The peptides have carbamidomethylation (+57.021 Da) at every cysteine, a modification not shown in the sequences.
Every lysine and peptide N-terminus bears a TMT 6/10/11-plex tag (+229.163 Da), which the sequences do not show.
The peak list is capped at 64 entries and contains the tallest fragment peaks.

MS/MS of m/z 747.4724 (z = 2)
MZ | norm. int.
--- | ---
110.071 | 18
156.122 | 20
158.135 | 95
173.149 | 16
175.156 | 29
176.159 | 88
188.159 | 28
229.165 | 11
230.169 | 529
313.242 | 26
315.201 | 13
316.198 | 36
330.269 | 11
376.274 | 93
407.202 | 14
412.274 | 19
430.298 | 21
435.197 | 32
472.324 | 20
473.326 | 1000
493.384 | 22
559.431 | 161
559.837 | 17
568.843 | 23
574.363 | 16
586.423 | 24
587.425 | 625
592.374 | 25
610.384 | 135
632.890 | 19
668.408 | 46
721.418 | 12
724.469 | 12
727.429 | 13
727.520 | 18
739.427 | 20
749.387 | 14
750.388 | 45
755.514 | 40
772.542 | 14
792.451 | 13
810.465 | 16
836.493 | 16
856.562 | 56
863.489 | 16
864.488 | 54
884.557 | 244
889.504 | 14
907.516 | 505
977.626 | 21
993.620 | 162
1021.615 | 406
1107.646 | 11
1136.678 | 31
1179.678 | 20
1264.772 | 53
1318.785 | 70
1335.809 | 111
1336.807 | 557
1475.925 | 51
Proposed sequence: KPAEHPK (confidence 99%)
PTMs: only the fixed ones
Calculated monoisotopic mass: 1492.9334 Da
Precursor error: -2.1 ppm
Explained intensity: 71%
Cleavages seen: 6 of 6
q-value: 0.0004
Labelled peaks:
immonium H	110.071
whole tag	230.169
y1	376.274
PAEH internal	435.197
y2	473.326
a1	559.431
b6 2+	559.837
b1	587.425
y3-H2O	592.374
y3	610.384
y4-H2O	721.418
a3	727.520
y4	739.427
b3	755.514
y5-H2O	792.451
y5	810.465
a4	856.562
b4	884.557
y6-H2O	889.504
y6	907.516
a5	993.620
b5	1021.615

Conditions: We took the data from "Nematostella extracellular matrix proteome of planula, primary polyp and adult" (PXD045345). Source organism: Nematostella vectensis. The sample: material: decellularized mesoglea (extracellular matrix). Proteins were proteolysed with trypsin. The mass spectrometer was Q Exactive.